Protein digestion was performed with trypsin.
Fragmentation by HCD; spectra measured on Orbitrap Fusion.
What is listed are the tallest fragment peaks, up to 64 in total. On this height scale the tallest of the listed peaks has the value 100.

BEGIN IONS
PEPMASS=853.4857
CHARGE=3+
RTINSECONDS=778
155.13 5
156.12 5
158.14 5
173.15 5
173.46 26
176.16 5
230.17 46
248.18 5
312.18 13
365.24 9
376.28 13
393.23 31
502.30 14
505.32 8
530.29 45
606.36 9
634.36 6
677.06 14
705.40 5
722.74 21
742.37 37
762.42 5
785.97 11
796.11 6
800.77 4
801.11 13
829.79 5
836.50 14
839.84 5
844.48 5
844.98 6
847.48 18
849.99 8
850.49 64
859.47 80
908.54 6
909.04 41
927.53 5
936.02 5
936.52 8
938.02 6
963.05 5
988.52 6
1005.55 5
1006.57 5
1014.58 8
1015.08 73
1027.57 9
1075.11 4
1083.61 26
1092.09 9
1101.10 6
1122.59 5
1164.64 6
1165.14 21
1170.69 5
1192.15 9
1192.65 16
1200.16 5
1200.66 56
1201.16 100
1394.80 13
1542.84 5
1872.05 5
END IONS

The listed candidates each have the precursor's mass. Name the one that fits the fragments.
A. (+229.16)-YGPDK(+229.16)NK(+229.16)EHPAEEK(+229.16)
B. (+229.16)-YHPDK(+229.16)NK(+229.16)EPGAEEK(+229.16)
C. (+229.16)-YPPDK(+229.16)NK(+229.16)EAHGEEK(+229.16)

B = (+229.16)-YHPDK(+229.16)NK(+229.16)EPGAEEK(+229.16).

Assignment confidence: 0.99
Fragment ions:
* 230.17 = tag ion
* 365.24 = a1
* 376.28 = y1
* 393.23 = b1
* 502.30 = a2
* 505.32 = y2
* 530.29 = b2
* 634.36 = y3
* 677.06 = y12+++
* 705.40 = y4
* 722.74 = y13+++
* 742.37 = b4
* 762.42 = y5
* 785.97 = b7++
* 847.48 = precursor-H2O+++
* 850.49 = b8++
* 859.47 = y6
* 909.04 = y10++
* 927.53 = b10++
* 963.05 = b11++
* 988.52 = y7
* 1006.57 = y12-NH3++
* 1015.08 = y12++
* 1027.57 = b12++
* 1075.11 = y13-NH3++
* 1083.61 = y13++
* 1092.09 = b13++
* 1170.69 = int PDK(+229.16)NK(+229.16)E